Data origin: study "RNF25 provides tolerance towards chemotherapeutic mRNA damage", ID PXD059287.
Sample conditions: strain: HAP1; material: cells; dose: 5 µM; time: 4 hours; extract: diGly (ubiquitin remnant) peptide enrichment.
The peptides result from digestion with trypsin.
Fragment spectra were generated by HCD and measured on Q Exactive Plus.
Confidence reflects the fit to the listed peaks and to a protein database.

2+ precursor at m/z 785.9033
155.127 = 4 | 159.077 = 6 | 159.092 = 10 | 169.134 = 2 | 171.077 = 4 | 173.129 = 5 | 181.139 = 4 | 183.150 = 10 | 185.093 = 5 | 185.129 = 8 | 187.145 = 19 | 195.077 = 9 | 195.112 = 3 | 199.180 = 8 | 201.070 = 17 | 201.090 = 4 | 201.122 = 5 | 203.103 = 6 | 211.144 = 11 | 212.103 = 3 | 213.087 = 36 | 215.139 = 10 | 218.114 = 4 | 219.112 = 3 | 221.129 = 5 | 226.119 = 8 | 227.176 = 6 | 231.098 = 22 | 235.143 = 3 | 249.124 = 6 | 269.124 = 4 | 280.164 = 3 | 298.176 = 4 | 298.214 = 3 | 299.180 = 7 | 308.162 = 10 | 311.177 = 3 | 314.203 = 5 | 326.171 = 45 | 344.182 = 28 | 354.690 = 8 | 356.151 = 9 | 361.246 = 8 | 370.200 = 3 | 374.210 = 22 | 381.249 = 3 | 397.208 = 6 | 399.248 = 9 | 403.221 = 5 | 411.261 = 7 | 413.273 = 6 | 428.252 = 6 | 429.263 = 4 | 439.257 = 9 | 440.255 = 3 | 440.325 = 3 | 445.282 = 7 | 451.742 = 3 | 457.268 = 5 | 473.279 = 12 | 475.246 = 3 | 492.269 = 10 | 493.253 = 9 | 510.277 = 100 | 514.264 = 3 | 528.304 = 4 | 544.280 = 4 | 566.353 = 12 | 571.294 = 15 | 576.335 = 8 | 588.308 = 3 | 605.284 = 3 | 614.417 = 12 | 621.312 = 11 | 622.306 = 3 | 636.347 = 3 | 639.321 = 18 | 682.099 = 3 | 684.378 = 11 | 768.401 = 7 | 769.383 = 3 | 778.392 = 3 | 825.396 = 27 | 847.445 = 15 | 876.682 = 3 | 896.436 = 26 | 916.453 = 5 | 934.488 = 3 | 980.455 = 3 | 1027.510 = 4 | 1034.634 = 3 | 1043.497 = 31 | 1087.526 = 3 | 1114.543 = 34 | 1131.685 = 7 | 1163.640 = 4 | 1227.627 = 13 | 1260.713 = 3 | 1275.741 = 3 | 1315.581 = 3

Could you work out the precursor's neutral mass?
The value is 1569.792 Da, the product of (m/z − 1.00728) and 2.

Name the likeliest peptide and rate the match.
ETIIAFAWEPNGSK(+8), very high

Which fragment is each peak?
y1 = 155.13, y3 = 299.18, y5 = 510.28, y6 = 639.32, y7 = 825.40, y8 = 896.44, y9 = 1043.50, y10 = 1114.54, y11 = 1227.63, b2 = 231.10, b3 = 344.18, b4 = 457.27, b5 = 528.30, y5-18 = 492.27, y5-17 = 493.25, y6-18 = 621.31, b2-18 = 213.09, b3-18 = 326.17, b4-18 = 439.26, a2 = 203.10, IA internal = 185.13, TI-28 internal = 187.15, II-28 internal = 199.18, PN internal = 212.10, TI internal = 215.14, AF internal = 219.11, II internal = 227.18, PNG internal = 269.12, IIA internal = 298.21, IIAF internal = 445.28, Imm-W = 159.09

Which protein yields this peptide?
Eukaryotic translation initiation factor 3 subunit B (EIF3B, P55884), residues 563 to 576.

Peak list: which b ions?
b2, b3, b4 and b5.

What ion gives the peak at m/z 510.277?
m/z 510.277 is y5: the last 5 residues (PNGSK), charge 1+.